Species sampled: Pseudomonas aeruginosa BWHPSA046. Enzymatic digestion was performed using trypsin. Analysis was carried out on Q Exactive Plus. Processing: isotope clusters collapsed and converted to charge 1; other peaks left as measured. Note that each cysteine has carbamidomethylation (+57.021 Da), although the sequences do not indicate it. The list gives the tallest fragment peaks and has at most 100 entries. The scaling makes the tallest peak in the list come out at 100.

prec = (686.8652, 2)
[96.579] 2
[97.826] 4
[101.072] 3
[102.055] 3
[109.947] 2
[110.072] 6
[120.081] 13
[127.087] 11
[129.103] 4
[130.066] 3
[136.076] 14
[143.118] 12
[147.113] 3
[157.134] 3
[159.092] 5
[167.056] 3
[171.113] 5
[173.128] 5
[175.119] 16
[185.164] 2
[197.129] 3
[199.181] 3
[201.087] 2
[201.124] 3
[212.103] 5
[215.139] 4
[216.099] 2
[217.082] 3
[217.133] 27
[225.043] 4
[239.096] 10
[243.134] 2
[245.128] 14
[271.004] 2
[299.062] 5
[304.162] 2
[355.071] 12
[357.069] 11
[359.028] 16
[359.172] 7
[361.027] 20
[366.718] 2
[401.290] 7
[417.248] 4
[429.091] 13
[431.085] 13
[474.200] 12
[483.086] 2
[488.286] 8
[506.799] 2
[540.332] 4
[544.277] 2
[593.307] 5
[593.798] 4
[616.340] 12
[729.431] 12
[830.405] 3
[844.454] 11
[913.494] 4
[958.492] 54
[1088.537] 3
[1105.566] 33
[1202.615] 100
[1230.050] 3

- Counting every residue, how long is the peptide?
  Residues: 12.

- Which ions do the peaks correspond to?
  m/z 175.119: y1
m/z 304.162: y2
m/z 417.248: y3
m/z 488.286: y4
m/z 616.340: y5
m/z 729.431: y6
m/z 844.454: y7
m/z 958.492: y8
m/z 1105.566: y9
m/z 1202.615: y10
m/z 171.113: b2
m/z 1088.537: y9-NH3
m/z 544.277: y9-H2O++
m/z 593.307: y10-NH3++
m/z 143.118: a2
m/z 197.129: int(VP)
m/z 215.139: int(LE-CO)
m/z 217.133: int(PF-CO)
m/z 243.134: int(LE)
m/z 245.128: int(PF)
m/z 359.172: int(PFN)
m/z 474.200: int(PFND)
m/z 101.072: imm(Q)
m/z 102.055: imm(E)
m/z 120.081: imm(F)

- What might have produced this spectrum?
  AVPFNDLQALER (0.99)

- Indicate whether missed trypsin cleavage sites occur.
  None were missed.

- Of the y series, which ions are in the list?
  y1, y2, y3, y4, y5, y6, y7, y8, y9 and y10.

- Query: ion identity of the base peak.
  The peak at m/z 1202.615 comes from y10, that is, the last 10 residues (PFNDLQALER), charge 1+.